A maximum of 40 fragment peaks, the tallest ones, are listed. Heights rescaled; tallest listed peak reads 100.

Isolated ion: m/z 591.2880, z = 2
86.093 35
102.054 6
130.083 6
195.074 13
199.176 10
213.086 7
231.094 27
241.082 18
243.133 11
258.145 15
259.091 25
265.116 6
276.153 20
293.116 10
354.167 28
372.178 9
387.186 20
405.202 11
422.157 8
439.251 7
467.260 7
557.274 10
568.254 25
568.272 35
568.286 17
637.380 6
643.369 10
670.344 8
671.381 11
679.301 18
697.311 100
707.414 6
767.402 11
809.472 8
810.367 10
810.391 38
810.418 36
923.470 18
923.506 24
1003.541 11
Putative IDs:
  EELLEYEEK	99%
PTMs: none
Calculated mass: 1180.5499 Da
Cleavages seen: 6 of 8
Source protein: Ubiquitin carboxyl-terminal hydrolase 5 (USP5, P45974)
Assigned peaks:
* 102.054 = a1
* 231.094 = a2
* 241.082 = b2-H2O
* 243.133 = internal EL
* 258.145 = y2-H2O
* 259.091 = b2
* 276.153 = y2
* 293.116 = internal EY
* 354.167 = b3-H2O
* 372.178 = b3
* 387.186 = y3-H2O
* 405.202 = y3
* 422.157 = internal EYE
* 568.254 = y4
* 679.301 = y5-H2O
* 697.311 = y5
* 810.391 = y6
* 923.470 = y7

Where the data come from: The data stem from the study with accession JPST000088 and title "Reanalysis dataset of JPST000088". This sample is of Homo sapiens origin. Proteolysis: trypsin. The data come from TripleTOF 5600.